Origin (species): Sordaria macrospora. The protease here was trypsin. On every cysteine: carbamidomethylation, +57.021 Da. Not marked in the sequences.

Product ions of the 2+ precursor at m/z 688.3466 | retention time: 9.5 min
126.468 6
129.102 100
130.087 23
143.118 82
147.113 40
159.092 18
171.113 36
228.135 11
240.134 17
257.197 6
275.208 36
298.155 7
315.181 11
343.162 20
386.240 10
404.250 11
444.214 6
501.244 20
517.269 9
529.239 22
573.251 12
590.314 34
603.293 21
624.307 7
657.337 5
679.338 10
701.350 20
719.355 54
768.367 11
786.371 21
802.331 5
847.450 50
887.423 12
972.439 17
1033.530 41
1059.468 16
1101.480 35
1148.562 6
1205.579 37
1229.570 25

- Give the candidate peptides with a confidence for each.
  GLGDWKEGEEKK (secure, 99%)

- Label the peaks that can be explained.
  147.113 = y1, 275.208 = y2, 404.250 = y3, 590.314 = y5, 719.355 = y6, 847.450 = y7, 1033.530 = y8, 517.269 = y8^2, 1148.562 = y9, 1205.579 = y10, 603.293 = y10^2, 171.113 = b2, 228.135 = b3, 343.162 = b4, 529.239 = b5, 657.337 = b6, 786.371 = b7, 972.439 = b9, 1101.480 = b10, 1229.570 = b11, 129.102 = y1-18, 130.087 = y1-17, 257.197 = y2-18, 386.240 = y3-18, 701.350 = y6-18, 768.367 = b7-18, 143.118 = a2, 501.244 = a5, 679.338 = prec-18^2, 315.181 = internal-WK, 159.092 = immonium W

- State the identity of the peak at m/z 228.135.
  What appears at m/z 228.135 is b3, namely the first 3 residues (GLG), charge 1+.